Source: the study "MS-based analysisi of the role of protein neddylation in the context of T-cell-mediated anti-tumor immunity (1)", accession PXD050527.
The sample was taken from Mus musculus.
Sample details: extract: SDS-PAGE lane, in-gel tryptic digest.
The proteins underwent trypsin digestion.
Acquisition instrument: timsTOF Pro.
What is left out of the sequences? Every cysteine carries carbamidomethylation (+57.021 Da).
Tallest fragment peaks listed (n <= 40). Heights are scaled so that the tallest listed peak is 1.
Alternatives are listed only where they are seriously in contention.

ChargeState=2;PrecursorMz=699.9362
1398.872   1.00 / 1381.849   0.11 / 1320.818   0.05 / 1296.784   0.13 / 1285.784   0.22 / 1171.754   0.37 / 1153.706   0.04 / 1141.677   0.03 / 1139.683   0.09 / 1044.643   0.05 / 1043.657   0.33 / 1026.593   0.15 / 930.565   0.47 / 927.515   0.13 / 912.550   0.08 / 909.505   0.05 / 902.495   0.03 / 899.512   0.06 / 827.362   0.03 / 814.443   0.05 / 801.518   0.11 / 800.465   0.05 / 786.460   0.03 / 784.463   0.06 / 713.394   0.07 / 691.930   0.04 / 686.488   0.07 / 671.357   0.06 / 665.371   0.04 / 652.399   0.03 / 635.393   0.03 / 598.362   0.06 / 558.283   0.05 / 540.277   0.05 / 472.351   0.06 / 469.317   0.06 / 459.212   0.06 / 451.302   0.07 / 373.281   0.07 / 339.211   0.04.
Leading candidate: LNKLEDTIVLIK
Confidence: 0.99
Chemical formula: C64H115N15O19
Mass error: +6.1 ppm
Matched intensity: 79%
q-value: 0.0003
Species: Mus musculus
Precursor neutral mass: 1397.858 Da
Order not fixed by the main ion series: I11-K12
Fragment matches: 339.211 b(3)-NH3, 373.281 y(3), 451.302 b(4)-H2O, 459.212 LEDT internal, 469.317 b(4), 472.351 y(4), 598.362 b(5), 686.488 y(6), 713.394 b(6), 801.518 y(7), 814.443 b(7), 909.505 b(8)-H2O, 912.550 y(8)-H2O, 927.515 b(8), 930.565 y(8), 1026.593 b(9), 1043.657 y(9), 1139.683 b(10), 1153.706 y(10)-H2O, 1171.754 y(10), 1285.784 y(11), 1398.872 precursor